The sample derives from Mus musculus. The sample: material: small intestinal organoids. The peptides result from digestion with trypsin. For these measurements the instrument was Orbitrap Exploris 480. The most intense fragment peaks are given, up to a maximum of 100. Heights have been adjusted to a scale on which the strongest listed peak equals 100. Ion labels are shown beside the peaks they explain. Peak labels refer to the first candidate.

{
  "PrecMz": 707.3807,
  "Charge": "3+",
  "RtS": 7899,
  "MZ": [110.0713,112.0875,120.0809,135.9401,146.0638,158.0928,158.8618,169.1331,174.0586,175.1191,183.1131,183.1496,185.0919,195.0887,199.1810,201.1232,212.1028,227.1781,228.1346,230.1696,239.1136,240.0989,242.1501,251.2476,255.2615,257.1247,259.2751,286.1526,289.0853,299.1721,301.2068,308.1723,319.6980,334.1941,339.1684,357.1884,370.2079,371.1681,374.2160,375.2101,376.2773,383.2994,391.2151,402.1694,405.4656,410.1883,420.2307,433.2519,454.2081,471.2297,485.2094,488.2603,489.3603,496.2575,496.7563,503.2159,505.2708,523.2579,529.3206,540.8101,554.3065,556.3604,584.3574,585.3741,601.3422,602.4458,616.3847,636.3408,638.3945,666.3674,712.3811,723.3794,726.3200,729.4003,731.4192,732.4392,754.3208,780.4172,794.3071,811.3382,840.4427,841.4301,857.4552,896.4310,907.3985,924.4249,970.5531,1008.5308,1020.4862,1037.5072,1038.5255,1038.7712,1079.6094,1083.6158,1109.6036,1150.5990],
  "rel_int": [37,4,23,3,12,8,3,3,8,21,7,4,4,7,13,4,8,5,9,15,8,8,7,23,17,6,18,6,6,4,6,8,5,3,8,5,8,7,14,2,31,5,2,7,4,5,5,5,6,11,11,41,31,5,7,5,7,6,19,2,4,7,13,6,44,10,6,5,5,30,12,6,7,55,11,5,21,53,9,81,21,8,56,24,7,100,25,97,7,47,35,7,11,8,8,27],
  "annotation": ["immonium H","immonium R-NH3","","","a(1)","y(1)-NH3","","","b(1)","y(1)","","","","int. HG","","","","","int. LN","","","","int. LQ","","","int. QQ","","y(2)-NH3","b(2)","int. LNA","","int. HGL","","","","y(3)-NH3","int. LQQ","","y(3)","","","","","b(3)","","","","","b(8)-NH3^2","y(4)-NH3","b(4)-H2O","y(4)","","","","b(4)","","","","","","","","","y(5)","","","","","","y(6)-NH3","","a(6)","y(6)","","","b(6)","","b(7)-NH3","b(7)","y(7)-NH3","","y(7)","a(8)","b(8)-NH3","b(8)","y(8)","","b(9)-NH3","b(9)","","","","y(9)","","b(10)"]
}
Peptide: [Acetyl]-MDLTNHGLILLQQLNAQR - almost certain, 99%
Formula: C91H154N28O28S | Calculated mass: 2119.1208 Da | Share of listed intensity explained: 55% | Backbone bonds with an ion: 15 of 17 | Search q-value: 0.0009 | Organism: Mus musculus